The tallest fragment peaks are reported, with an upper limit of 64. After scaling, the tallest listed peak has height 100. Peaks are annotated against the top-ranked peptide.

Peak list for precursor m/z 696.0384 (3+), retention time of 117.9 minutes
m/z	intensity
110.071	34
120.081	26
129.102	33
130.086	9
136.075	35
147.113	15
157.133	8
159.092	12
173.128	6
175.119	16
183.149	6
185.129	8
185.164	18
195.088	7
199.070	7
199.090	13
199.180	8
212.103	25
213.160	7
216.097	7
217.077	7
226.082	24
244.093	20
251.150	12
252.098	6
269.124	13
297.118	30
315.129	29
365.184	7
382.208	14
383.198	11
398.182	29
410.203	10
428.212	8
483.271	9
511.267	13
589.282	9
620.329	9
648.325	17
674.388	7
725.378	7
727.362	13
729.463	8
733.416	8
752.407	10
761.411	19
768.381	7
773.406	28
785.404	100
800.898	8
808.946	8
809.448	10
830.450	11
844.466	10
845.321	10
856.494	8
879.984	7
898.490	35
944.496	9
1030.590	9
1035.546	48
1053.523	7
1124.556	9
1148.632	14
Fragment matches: H immonium at 110.071, Y immonium at 136.075, internal AL-CO at 157.133, W immonium at 159.092, y1 at 175.119, internal AL at 185.129, internal HG at 195.088, internal PN at 212.103, a2 at 216.097, b2-H2O at 226.082, b2 at 244.093, internal LH at 251.150, b3-H2O at 297.118, b3 at 315.129, internal PNW at 398.182, b4-H2O at 410.203, b4 at 428.212, internal LPNW at 511.267, y5 at 589.282, internal PNWLH at 648.325, internal PNWLHL at 761.411, y7-NH3 at 768.381, y13++ at 773.406, y7 at 785.404, y8 at 898.490, y9 at 1035.546, y10 at 1148.632
Matches: {"ENALLPNWLHLPVGYHGR": 0.99}
Modified residues: none
Chemical formula: C97H144N28O24
Monoisotopic mass: 2085.0908 Da
Explained intensity: 61%
Bonds covered: 10 of 17
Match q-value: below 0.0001
Protein's organism: Mus musculus
Order taken from the database: E1-N2, P6-W8, P12-V13, G14-G17

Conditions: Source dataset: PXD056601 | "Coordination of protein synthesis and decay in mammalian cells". Sample species: Mus musculus. The protease used was trypsin. Instrument and fragmentation method: Orbitrap Exploris 480, HCD.